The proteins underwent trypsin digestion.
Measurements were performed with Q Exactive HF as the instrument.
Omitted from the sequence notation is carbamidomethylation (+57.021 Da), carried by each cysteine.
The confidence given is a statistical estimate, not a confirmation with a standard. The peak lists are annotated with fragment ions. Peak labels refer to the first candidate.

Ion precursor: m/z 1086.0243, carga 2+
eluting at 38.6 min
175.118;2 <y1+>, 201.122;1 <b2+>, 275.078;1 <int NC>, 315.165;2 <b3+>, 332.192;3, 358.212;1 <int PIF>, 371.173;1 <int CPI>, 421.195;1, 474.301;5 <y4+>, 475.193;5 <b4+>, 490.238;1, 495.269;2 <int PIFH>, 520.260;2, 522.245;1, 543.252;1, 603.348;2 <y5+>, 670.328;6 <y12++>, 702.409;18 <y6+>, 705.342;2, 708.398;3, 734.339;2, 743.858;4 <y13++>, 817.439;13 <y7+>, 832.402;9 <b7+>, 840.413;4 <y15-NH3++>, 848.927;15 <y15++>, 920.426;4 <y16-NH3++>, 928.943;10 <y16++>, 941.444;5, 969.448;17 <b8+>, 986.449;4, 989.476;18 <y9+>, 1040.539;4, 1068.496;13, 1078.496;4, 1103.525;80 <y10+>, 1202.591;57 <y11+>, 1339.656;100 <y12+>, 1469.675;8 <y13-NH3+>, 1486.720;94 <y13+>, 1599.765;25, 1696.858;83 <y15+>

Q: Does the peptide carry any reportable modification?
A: No modifications to list.

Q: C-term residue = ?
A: Arginine, symbol R.

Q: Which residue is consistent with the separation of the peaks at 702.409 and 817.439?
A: A gap of 115.030 fits aspartate (D), residue mass 115.027.

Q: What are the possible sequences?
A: SLNCPIFHVNGDDVESVIR
Match confidence: 99%
Also possible: nothing close

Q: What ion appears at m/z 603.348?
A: m/z 603.348: y5+, the last 5 residues (ESVIR), charge 1+.

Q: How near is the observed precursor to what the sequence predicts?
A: -6.3 ppm, based on a calculated m/z of 1086.0311.

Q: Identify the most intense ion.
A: m/z 1339.656 is labelled y12+, which refers to the last 12 residues (HVNGDDVESVIR), charge 1+.